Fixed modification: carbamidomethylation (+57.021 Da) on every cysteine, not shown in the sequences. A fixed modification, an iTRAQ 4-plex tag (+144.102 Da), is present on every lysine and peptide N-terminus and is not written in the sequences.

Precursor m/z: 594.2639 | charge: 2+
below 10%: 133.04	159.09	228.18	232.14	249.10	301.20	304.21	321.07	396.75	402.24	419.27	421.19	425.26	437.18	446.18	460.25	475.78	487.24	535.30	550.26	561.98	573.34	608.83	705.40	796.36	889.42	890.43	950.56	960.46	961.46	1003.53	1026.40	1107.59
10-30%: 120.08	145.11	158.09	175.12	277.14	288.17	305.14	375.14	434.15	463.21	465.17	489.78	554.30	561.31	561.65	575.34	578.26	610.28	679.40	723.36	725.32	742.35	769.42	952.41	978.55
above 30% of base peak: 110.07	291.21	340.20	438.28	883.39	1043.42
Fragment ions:
  120.08 immonium F
  133.04 immonium C(cam)
  145.11 whole tag
  158.09 y1-NH3
  175.12 y1
  232.14 y2
  277.14 a1
  305.14 b1
  375.14 y3-NH3
  421.19 internal CLF
  437.18 a2
  446.18 y4-NH3
  463.21 y4
  465.17 b2
  550.26 a3
  578.26 b3
  610.28 y5
  723.36 y6
  725.32 b4
  796.36 b5
  883.39 y7
Rank 1: CCLFACGR (confidence 0.99)
Chemical formula: C45[13C]3H78N15[15N]O13S3; Error: -2.9 ppm; Cleavages seen: 7 of 7; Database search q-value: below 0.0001; Source protein: WAP four-disulfide core domain protein 6B (Wfdc6b, F6ULY1); Position in protein: 71-78; Taxon: Mus musculus

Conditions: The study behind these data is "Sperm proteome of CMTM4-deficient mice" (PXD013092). Sample organism: Mus musculus. Sample conditions: material: sperm; itraq mix: Cmtm4 knockout and wild type. The protease used was trypsin. Run on Q Exactive.